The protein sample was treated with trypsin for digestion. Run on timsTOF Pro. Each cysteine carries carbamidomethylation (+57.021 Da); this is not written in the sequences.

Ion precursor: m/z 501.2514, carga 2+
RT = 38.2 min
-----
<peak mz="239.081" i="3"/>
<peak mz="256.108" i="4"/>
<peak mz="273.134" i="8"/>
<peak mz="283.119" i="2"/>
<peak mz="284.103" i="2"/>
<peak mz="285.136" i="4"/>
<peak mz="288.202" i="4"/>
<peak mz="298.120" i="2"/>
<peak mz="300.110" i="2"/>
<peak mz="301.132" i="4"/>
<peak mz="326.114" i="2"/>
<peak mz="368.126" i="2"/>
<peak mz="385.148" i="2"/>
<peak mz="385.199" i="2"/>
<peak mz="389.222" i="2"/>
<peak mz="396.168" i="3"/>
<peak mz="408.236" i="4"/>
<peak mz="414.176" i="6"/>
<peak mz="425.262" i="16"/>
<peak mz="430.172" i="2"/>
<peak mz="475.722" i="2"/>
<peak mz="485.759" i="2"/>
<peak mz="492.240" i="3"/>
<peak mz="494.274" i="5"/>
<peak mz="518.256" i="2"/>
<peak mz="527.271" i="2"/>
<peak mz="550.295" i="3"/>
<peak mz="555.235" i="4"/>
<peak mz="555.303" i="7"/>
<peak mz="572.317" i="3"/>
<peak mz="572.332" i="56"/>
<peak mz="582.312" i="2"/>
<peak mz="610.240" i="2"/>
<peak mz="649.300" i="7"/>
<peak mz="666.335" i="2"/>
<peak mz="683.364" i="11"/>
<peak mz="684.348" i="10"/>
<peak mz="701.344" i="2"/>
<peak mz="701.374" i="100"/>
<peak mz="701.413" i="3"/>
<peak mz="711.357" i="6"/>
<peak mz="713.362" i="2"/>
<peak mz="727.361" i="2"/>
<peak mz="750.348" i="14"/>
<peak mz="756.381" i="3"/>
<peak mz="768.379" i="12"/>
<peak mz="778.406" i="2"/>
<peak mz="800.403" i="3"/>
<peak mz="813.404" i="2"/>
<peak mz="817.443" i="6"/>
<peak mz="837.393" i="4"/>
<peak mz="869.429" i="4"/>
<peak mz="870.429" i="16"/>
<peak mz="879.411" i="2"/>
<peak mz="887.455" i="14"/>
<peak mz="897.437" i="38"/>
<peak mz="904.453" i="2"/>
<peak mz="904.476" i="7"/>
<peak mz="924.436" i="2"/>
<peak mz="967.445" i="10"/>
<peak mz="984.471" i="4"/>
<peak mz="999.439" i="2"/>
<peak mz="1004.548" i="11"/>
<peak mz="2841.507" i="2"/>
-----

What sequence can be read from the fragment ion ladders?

Charge 2+ and m/z 501.2514 put the neutral mass of the precursor at 1000.488 Da.

y series, read from the C-terminus, beginning at water plus a proton (19.018):
y2 288.202: +269.184 = possibly L/I + R
y3 425.262: +137.060 = H
y4 572.332: +147.070 = F
y5 701.374: +129.042 = E
y6 887.455: +186.081 = W
Last y -> MH+ (whole peptide): 114.04 = N

Reading from the N-terminal end, the b series starts at a proton (1.007):
b2 301.132: +300.125 = possibly H + Y, or N + W
b3 430.172: +129.040 = E

Result: NWEFH[269.184 Da], incomplete where a mass is shown.

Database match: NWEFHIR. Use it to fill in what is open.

269.184: IR, 269.185 by calculation
The peptide's calculated mass is 1000.488 Da.

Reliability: confident, 99%
Peak identities: y(2) at 288.202 | y(3) at 425.262 | y(4) at 572.332 | y(5) at 701.374 | y(6) at 887.455 | b(2) at 301.132 | b(3) at 430.172 | y(3)-NH3 at 408.236 | y(4)-NH3 at 555.303 | y(5)-H2O at 683.364 | y(5)-NH3 at 684.348 | y(6)-NH3 at 870.429 | b(2)-H2O at 283.119 | b(2)-NH3 at 284.103 | a(2) at 273.134 | internal-FH at 285.136 | internal-EFH-H2O at 396.168 | internal-EFH at 414.176